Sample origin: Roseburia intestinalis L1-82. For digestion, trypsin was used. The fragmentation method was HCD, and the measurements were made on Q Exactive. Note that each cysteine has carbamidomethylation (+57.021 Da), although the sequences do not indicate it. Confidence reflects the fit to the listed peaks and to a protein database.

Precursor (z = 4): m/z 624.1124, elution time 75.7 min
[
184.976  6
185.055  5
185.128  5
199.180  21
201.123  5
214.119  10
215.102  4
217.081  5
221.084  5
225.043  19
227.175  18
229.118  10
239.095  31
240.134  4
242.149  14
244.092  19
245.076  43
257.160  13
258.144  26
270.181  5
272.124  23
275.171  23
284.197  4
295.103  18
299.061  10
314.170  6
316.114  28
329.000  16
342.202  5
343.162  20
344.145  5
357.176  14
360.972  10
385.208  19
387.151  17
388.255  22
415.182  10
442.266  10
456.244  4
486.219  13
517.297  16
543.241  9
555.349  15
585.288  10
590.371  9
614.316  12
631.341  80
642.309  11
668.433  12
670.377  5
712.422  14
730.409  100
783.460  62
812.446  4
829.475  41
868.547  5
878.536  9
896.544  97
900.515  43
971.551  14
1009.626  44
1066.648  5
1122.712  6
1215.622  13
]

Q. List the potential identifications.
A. IDLKELAIILGVDEAAVVNELQK (confidence 99%)

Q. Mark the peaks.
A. 275.17 is y2 | 388.26 is y3 | 517.30 is y4 | 631.34 is y5 | 730.41 is y6 | 829.48 is y7 | 900.52 is y8 | 971.55 is y9 | 1215.62 is y11 | 229.12 is b2 | 342.20 is b3 | 712.42 is b6 | 783.46 is b7 | 896.54 is b8 | 1009.63 is b9 | 1122.71 is b10 | 590.37 is b11++ | 257.16 is y2-H2O | 258.14 is y2-NH3 | 614.32 is y5-NH3 | 812.45 is y7-NH3 | 878.54 is b8-H2O | 201.12 is a2 | 868.55 is a8 | 185.13 is internal LA | 199.18 is internal II-CO | 214.12 is internal VN | 215.10 is internal VD | 217.08 is internal DE-CO | 227.18 is internal II | 242.15 is internal LQ | 244.09 is internal NE | 245.08 is internal DE | 270.18 is internal LGV | 272.12 is internal GVD | 284.20 is internal ILG | 314.17 is internal ELA | 316.11 is internal DEA | 343.16 is internal VNE | 344.15 is internal VDE | 357.18 is internal NEL | 385.21 is internal LGVD | 387.15 is internal DEAA | 415.18 is internal VDEA | 442.27 is internal KELA | 456.24 is internal VNEL

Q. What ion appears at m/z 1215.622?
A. The ion observed at m/z 1215.622 is y11. It represents the last 11 residues (DEAAVVNELQK), charge 1+.

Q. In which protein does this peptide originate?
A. Transcriptional regulator, AsnC family (ROSINTL182_06224, C7G8J8), residues 21 to 43 (other genes whose proteins hold it: 1).

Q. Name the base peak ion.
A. m/z 730.409 is labelled y6, which refers to the last 6 residues (VNELQK), charge 1+.

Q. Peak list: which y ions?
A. y2, y3, y4, y5, y6, y7, y8, y9 and y11.